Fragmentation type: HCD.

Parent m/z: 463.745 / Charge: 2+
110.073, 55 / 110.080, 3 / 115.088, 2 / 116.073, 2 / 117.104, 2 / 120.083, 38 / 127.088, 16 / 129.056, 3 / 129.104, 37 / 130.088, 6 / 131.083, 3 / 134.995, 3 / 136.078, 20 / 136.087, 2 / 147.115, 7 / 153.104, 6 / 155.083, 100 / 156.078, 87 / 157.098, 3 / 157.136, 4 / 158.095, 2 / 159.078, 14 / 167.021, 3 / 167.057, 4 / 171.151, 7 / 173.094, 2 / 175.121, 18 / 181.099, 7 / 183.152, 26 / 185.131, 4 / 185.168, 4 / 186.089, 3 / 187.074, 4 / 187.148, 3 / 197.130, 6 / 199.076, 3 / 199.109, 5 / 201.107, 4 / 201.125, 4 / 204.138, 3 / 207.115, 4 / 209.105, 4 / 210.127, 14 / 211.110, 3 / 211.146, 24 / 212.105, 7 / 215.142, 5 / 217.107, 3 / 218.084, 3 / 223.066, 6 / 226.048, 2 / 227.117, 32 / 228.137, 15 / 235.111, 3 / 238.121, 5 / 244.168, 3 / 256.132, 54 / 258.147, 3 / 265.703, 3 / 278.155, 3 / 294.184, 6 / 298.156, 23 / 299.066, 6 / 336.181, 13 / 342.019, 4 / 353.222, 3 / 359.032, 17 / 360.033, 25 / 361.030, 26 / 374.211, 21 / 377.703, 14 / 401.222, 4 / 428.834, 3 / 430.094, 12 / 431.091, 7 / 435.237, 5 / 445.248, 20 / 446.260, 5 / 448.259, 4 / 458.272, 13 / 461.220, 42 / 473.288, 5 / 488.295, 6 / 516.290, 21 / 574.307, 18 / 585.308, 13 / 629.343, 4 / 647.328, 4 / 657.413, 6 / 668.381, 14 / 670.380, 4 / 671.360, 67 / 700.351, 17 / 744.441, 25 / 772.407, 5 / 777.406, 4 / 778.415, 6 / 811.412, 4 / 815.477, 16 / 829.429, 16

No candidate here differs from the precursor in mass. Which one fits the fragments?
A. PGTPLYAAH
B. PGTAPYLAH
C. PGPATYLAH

A: PGTPLYAAH. Matched ions (b and y): 11 for A, 8 for B and 5 for C.

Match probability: 99%
Ion assignments:
mz,ion
155.08,b2
156.08,y1
671.36,y6
110.07,immonium H
256.13,b3
461.22,y4
227.12,y2
183.15,internal PL-CO
211.15,internal PL
298.16,y3
516.29,internal PLYAA
374.21,internal PLY
136.08,immonium Y
445.25,internal PLYA
574.31,y5
127.09,a2
829.43,y8
228.14,a3
159.08,internal GT
377.70,y7-H2O++
336.18,y6++
181.10,internal TP-H2O
199.11,internal TP
238.12,b3-H2O
772.41,y7
811.41,y8-H2O
629.34,b6
448.26,b5-H2O
207.12,internal YA-CO
209.11,y2-H2O
235.11,internal YA
131.08,internal GT-CO